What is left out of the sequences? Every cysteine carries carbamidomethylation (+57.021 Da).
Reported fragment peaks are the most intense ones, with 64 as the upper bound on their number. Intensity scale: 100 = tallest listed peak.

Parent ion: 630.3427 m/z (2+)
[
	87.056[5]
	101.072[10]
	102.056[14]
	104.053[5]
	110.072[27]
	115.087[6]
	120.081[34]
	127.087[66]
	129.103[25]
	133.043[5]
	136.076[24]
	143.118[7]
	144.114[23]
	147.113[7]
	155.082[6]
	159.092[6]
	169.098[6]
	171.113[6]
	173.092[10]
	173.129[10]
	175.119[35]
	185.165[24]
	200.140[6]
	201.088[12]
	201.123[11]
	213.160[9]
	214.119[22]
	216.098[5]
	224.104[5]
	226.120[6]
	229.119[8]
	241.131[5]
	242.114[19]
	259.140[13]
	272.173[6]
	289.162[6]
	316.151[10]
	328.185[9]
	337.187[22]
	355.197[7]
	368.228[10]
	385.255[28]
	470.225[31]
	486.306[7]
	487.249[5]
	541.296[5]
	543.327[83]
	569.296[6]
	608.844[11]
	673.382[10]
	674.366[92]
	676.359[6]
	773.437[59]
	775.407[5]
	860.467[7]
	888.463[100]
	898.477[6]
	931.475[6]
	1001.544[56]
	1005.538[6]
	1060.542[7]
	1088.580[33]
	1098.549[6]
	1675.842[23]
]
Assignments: Imm-M (104.053) | a1 (144.114) | internal SL-CO (173.129) | y1 (175.119) | internal SL (201.123) | internal LD (229.119) | b2-H2O (241.131) | b2-NH3 (242.114) | b2 (259.140) | internal SLD (316.151) | internal LDV (328.185) | b3-NH3 (355.197) | y3-NH3 (368.228) | y3 (385.255) | b4-NH3 (470.225) | y4 (486.306) | b4 (487.249) | y5 (543.327) | b5-NH3 (569.296) | y6 (674.366) | y7 (773.437) | y8 (888.463) | y9 (1001.544) | y10 (1088.580)
Ranking:
1. (carb)-KSLDVMGTPIR, 80%
2. K(carb)SLDVMGTPIR, 5%
Observed mass: 1258.671 Da

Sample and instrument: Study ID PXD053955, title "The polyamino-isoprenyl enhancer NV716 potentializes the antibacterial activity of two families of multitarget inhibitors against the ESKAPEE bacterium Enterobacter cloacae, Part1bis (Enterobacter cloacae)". Species of origin: Enterobacter cloacae. Recorded for this sample: strain: ATCC 23355; material: cell lysate; extract: streptavidin enrichment of click-labelled proteins. Proteolytic enzyme: trypsin. Measurements were performed with Q Exactive Plus as the instrument. Peaks come from MaxQuant's processed lists, in which most multiply charged fragments are given as 1+.